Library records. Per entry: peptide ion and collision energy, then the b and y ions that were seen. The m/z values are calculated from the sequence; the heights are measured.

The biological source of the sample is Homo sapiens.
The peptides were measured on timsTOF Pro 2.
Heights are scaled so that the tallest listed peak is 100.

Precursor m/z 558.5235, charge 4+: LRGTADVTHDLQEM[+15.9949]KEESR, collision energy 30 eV
270.192	91	b2
391.194	50	y3
398.187	32	y6 2+
407.725	25	b8 2+
476.254	70	b9 2+
520.236	31	y4
533.767	47	b10 2+
583.280	49	y9 2+
590.309	44	b11 2+
614.326	35	b6
640.793	35	y10 2+
648.331	24	y5
654.339	60	b12 2+
709.322	75	y11 2+
713.394	43	b7
718.860	100	b13 2+
759.846	39	y12 2+
792.378	44	b14 2+
795.367	15	y6
814.442	39	b8
866.894	25	y14 2+
902.413	65	y15 2+
924.409	34	y7
1066.528	28	b10
1165.552	36	y9

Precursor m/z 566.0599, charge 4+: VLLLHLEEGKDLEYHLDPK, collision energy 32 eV
244.166	44	y2
326.244	38	b3
345.239	35	b6 2+
472.277	33	y4
565.280	100	y9 2+
576.387	22	b5
609.336	39	y5
629.327	51	y10 2+
657.838	35	y11 2+
689.471	54	b6
772.399	16	y6
786.881	99	y13 2+
818.513	27	b7
843.423	41	y14 2+
901.441	37	y7
911.952	42	y15 2+
1014.525	34	y8
1129.552	44	y9
1443.711	16	y12

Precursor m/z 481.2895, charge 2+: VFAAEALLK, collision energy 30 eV
247.144	33	b2
260.197	27	y2
318.181	15	b3
373.281	20	y3
444.318	13	y4
573.361	25	y5
589.298	29	b6
644.398	38	y6
715.435	100	y7
862.503	20	y8

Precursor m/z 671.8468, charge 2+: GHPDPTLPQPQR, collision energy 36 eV
400.230	28	y3
407.167	34	b4
528.289	29	y4
625.342	26	y5
718.352	45	b7
738.426	5	y6
839.473	33	y7
936.526	100	y8
943.463	34	b9
1051.553	31	y9
1148.606	54	y10
1168.575	16	b11

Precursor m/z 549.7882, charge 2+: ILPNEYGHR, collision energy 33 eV
369.199	29	y3
532.263	48	y4
661.305	100	y5
730.377	28	b6
775.348	94	y6
872.401	85	y7
985.485	11	y8

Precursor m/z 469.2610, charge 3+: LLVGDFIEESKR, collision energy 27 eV
519.289	33	y4
540.770	77	y9 2+
590.304	100	y10 2+
646.846	75	y11 2+
648.331	46	y5
761.415	27	y6
908.484	56	y7
1023.511	28	y8
1080.532	81	y9

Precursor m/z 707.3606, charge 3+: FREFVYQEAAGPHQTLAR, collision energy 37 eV
440.243	94	y8 2+
460.288	46	y4
475.762	54	y9 2+
588.346	74	y5
679.356	63	b5
721.363	57	y13 2+
725.405	55	y6
822.458	60	y7
842.420	57	b6
879.480	76	y8
950.517	54	y9
970.478	92	b7
973.481	100	b17 2+
1021.554	67	y10
1150.596	31	y11
1170.558	32	b9
1241.595	41	b10
1298.616	70	b11

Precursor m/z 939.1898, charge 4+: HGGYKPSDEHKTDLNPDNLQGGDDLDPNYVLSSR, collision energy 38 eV
462.267	81	y4
468.251	77	y8 2+
724.399	64	y6
838.442	100	y7
1450.681	12	y13